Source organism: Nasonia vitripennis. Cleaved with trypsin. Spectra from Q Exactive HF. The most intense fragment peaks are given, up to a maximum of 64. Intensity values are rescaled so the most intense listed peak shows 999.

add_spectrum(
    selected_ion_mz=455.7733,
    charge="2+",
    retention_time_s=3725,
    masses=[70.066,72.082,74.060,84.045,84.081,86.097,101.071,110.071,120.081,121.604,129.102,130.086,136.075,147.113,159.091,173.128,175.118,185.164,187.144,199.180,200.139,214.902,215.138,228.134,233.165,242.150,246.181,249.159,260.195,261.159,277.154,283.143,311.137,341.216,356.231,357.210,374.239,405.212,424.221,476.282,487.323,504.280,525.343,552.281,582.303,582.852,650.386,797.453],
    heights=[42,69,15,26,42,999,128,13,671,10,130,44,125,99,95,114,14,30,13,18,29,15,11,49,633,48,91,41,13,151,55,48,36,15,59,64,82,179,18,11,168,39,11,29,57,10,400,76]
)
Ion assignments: 147.11 -> y1, 246.18 -> y2, 374.24 -> y3, 487.32 -> y4, 650.39 -> y5, 797.45 -> y6, 261.16 -> b2, 424.22 -> b3, 129.10 -> y1-H2O, 130.09 -> y1-NH3, 356.23 -> y3-H2O, 357.21 -> y3-NH3, 233.17 -> a2, 200.14 -> int. QV-CO, 228.13 -> int. QV, 242.15 -> int. LQ, 249.16 -> int. YL-CO, 277.15 -> int. YL, 283.14 -> int. FY-CO, 311.14 -> int. FY, 341.22 -> int. LQV, 405.21 -> int. YLQ, 504.28 -> int. YLQV, 552.28 -> int. FYLQ, 72.08 -> imm V, 84.05 -> imm Q-NH3, 84.08 -> imm K-NH3, 86.10 -> imm L/I, 101.07 -> imm Q, 120.08 -> imm F, 136.08 -> imm Y
Candidate sequences:
- LFYLQVK [high]
Mods: none
Theoretical neutral mass: 909.5324 Da
Precursor error: -0.4 ppm
Share of listed intensity explained: 90%
Bond coverage: 6 of 6
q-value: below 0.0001
Order taken from the database: none